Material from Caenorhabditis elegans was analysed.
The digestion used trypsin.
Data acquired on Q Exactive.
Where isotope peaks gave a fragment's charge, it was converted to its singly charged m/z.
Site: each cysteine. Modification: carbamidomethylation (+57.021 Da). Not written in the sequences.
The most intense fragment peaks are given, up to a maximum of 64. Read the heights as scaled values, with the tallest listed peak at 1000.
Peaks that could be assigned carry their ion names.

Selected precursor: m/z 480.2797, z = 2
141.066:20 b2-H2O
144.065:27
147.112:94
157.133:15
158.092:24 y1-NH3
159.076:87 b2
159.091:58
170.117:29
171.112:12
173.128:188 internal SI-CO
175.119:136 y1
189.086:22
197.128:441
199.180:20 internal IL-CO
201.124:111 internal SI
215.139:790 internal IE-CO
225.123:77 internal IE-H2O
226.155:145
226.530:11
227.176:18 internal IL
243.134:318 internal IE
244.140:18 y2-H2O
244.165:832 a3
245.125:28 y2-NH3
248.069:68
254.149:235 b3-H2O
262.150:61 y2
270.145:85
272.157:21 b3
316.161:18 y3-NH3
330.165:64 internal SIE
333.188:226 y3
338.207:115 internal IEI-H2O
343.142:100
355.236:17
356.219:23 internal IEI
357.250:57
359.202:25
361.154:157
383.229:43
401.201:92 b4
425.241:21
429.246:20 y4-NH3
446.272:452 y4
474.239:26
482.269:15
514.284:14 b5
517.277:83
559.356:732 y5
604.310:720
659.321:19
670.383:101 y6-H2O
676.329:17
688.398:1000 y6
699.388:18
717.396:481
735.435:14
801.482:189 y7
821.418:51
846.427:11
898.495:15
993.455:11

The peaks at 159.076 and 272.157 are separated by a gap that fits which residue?
The gap comes to 113.081. The residue that fits is leucine or isoleucine (L/I), residue mass 113.084.

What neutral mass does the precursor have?
Take the m/z, subtract 1.00728, multiply what remains by 2, and you get 958.545 Da.

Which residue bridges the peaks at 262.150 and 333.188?
Taking the difference yields 71.038, in agreement with alanine (A), residue mass 71.037.

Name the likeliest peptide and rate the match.
1) ASIEILASR 99%

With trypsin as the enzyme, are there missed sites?
No.